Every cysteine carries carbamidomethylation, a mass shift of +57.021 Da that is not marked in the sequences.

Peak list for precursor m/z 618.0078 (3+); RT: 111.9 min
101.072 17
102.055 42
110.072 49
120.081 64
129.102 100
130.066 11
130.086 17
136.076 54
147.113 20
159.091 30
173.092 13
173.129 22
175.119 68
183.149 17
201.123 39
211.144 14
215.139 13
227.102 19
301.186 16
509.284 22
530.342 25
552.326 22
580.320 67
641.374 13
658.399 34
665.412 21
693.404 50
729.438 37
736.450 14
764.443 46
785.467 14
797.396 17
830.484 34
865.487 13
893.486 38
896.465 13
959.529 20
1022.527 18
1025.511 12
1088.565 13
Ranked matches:
1) [Gln->pyro-Glu]-QRIQALAEETAQNLKR - almost certain
Mods: cyclisation to pyroglutamate on the N-terminus
Chemical formula: C78H134N26O26
Calculated mass: 1850.9963 Da
Error: +2.9 ppm
Matched intensity: 54%
Bonds covered: 10 of 15
Protein: Exocyst complex component 8 (EXOC8, Q8IYI6)
Protein positions: 46-61
Protein's organism: Homo sapiens
Measured neutral mass: 1851.002 Da
Order not fixed by the main ion series: Q1-Q4, N13-K15
Interpreted peaks: 101.072 Imm-Q; 102.055 Imm-E; 173.092 internal-TA; 175.119 y1; 509.284 b4; 530.342 y4; 552.326 a5; 580.320 b5; 641.374 y5-17; 658.399 y5; 665.412 a6; 693.404 b6; 729.438 y6; 736.450 a7; 764.443 b7; 830.484 y7; 865.487 a8; 893.486 b8; 959.529 y8; 1022.527 b9; 1088.565 y9

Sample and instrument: The sample under study is from Homo sapiens. The sample: material: fibroblast cells; treatment: interleukin 1-beta; extract: nuclear protein fraction; method: data-dependent LC-MS/MS, Q Exactive, label-free. enzyme=trypsin. Fragmentation technique: HCD.